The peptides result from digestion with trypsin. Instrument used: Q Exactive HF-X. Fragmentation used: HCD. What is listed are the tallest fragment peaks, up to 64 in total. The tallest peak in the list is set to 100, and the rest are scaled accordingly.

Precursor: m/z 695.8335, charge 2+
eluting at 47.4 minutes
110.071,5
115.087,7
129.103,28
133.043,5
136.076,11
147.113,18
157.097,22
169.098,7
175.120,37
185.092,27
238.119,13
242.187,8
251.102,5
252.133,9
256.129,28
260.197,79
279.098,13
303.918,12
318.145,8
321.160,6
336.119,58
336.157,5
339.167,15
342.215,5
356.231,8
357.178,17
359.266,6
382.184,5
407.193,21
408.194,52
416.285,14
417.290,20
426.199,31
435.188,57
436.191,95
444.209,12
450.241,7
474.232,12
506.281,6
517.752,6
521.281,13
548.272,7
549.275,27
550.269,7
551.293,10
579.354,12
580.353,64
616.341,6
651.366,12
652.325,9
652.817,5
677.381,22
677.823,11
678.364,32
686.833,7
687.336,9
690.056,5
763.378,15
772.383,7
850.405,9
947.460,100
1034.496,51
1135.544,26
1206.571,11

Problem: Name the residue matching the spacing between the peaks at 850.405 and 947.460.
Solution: Spacing 97.055 -> proline (P), residue mass 97.053.

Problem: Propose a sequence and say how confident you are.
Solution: SPATSPSPDSAAFR - confident, 99%

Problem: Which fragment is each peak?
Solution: 157.097 = a(2), 175.120 = y(1), 185.092 = b(2), 238.119 = b(3)-H2O, 256.129 = b(3), 339.167 = b(4)-H2O, 357.178 = b(4), 382.184 = y(7)++, 426.199 = b(5)-H2O, 444.209 = b(5), 474.232 = y(9)++, 517.752 = y(10)++, 551.293 = y(5), 652.325 = y(13)++, 686.833 = parent-H2O++, 687.336 = parent-H2O++ 13C, 763.378 = y(7), 850.405 = y(8), 947.460 = y(9), 1034.496 = y(10), 1135.544 = y(11), 1206.571 = y(12)

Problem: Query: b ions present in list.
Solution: b2, b3, b4 and b5.

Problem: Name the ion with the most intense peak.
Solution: Peak at m/z 947.460, assigned y(9): the last 9 residues (PSPDSAAFR), charge 1+.